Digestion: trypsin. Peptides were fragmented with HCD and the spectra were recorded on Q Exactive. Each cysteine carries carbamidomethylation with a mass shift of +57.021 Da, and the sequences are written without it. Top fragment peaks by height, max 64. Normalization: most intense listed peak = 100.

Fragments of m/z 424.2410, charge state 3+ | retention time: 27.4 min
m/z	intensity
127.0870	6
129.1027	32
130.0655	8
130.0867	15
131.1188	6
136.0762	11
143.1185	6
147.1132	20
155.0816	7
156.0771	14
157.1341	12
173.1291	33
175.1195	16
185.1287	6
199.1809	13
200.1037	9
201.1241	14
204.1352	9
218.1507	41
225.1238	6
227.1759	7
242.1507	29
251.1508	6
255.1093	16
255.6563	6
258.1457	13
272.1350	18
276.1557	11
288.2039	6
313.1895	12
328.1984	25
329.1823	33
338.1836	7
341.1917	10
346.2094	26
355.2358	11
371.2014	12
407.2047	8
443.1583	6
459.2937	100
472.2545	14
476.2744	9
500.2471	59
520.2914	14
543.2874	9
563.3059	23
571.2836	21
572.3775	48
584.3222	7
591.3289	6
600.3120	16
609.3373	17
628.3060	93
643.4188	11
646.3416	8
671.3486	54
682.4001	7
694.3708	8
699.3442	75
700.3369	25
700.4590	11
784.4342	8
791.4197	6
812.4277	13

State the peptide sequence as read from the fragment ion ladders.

From precursor m/z 424.2410 and charge 3+, the neutral mass comes to 1269.701 Da.

y ladder (C-terminus first), start = water + proton (19.018):
y1 147.1132: +128.0954 = K
y2 218.1507: +71.0375 = A
y3 346.2094: +128.0587 = Q
y4 459.2937: +113.0843 = L/I
y5 572.3775: +113.0838 = L/I
y6 643.4188: +71.0413 = A
Remaining mass between the last y ion and MH+: 627.29 = a gap, not read here

b ions, from the N-terminus, starting at a proton (1.007):
b2 272.1350: +271.1277 = a gap that fits D + R (order open)
b3 371.2014: +99.0664 = V
b4 500.2471: +129.0457 = E
b5 571.2836: +71.0365 = A
b6 628.3060: +57.0224 = G
b7 699.3442: +71.0382 = A
b8 812.4277: +113.0835 = L/I

Result: <gap 271.1277>VEAGALLQAK, incomplete where a mass is shown. L = Leu or Ile.

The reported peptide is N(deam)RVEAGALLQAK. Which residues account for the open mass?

- N(deam)R: calculated 271.128, observed 271.1277
Calculated mass 1269.704 Da; observed 1269.701 Da.

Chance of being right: 99%
Labelled peaks: 129.1027 y1-H2O; 130.0867 y1-NH3; 147.1132 y1; 157.1341 internal-AL-CO; 185.1287 internal-AL; 199.1809 internal-LL-CO; 200.1037 internal-QA; 201.1241 y2-NH3; 218.1507 y2; 227.1759 internal-LL; 242.1507 internal-LQ; 255.1093 b2-NH3; 272.1350 b2; 313.1895 internal-LQA; 328.1984 y3-H2O; 329.1823 y3-NH3; 346.2094 y3; 355.2358 internal-LLQ; 371.2014 b3; 459.2937 y4; 472.2545 a4; 500.2471 b4; 543.2874 a5; 571.2836 b5; 572.3775 y5; 600.3120 a6; 628.3060 b6; 643.4188 y6; 671.3486 a7; 699.3442 b7; 784.4342 a8; 812.4277 b8